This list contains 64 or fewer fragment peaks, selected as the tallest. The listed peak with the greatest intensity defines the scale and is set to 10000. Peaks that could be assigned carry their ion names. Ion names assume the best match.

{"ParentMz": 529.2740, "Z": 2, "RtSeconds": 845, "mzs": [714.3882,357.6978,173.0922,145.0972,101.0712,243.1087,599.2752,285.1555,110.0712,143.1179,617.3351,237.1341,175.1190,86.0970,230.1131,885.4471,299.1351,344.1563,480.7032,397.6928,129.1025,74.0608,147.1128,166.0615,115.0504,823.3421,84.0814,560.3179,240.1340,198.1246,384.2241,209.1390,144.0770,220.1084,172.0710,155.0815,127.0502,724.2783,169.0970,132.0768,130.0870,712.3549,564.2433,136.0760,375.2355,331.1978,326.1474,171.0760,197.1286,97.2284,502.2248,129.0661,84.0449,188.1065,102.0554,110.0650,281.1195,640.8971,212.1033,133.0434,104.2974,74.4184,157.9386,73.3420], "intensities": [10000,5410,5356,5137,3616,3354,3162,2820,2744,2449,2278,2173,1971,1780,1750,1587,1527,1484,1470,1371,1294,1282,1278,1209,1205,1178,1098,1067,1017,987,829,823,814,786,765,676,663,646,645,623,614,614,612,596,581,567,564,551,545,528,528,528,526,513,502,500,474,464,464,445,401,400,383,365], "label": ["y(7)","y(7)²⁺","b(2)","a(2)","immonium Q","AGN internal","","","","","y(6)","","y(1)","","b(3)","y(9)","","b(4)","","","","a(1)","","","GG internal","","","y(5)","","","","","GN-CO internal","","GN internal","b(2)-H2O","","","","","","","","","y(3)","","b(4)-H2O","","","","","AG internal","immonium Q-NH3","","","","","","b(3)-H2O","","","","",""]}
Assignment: TAGNPGGQTVR, probability 0.99
Modified residues: none
Elemental formula: C42H72N16O16
Theoretical neutral mass: 1056.5312 Da
Precursor mass error: +2.1 ppm
Explained intensity: 54%
Bond coverage: 7 of 10
Protein match: Multifunctional protein CAD (CAD, P27708)
Stretches of unproven order: T1-A2, G7-Q8, T9-V10

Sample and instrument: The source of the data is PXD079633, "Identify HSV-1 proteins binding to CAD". Derived from Homo sapiens. Sample conditions: strain: HEK293T; material: cell lysate; genotype: overexpression of Flag-tagged CAD; treatment: HSV-1 infection. Protease: trypsin. Data were collected with HCD fragmentation on Q Exactive.